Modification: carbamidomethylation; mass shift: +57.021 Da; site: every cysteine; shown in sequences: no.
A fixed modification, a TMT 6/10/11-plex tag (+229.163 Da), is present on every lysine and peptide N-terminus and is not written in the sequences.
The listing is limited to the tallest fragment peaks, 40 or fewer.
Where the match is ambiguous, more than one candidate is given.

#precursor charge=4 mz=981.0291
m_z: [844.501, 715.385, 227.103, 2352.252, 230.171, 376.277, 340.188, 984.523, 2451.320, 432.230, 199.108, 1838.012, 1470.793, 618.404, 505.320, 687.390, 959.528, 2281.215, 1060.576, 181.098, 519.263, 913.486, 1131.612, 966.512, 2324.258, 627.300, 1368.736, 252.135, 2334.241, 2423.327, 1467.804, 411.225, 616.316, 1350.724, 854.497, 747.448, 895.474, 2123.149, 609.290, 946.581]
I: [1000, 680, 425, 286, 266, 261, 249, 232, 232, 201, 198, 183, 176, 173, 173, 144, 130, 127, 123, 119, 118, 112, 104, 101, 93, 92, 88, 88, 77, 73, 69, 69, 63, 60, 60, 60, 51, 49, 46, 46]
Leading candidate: SDSPVPTAPTSGGPKPSTASAVPELATDPELEK (secure)
Modifications: only the fixed ones
Monoisotopic mass: 3920.0875 Da
Error: -0.1 ppm
Matched intensity: 93%
Bond coverage: 19 of 32
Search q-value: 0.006
Protein match: N(6)-adenosine-methyltransferase catalytic subunit METTL3 (METTL3, Q86U44)
Neutral mass: 3920.087 Da
Order taken from the database: S1-D2, P6-T7, P9-K15, P16-T18, A19-S20, P23-L25
Ions assigned: 376.277 [y(1)] | 505.320 [y(2)] | 618.404 [y(3)] | 747.448 [y(4)] | 844.501 [y(5)] | 959.528 [y(6)] | 1060.576 [y(7)] | 1131.612 [y(8)] | 1470.793 [y(11)] | 432.230 [b(2)] | 519.263 [b(3)] | 616.316 [b(4)] | 715.385 [b(5)] | 913.486 [b(7)] | 984.523 [b(8)] | 1838.012 [b(15)] | 2123.149 [b(18)] | 2281.215 [b(20)] | 2352.252 [b(21)] | 2451.320 [b(22)] | 895.474 [b(7)-H2O] | 966.512 [b(8)-H2O] | 2334.241 [b(21)-H2O] | 687.390 [a(5)] | 2324.258 [a(21)] | 2423.327 [a(22)] | 181.098 [PT-H2O internal] | 199.108 [PT internal] | 227.103 [PE internal] | 340.188 [PEL internal] | 411.225 [PELA internal] | 627.300 [PELATD internal] | 230.171 [whole tag]

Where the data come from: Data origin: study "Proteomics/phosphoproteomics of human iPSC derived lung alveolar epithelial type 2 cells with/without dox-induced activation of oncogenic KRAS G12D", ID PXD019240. organism=Homo sapiens. Digestion of the proteins employed trypsin. Recorded on Q Exactive HF-X. The peak lists were processed by MaxQuant, which moves fragments of known charge to their 1+ m/z.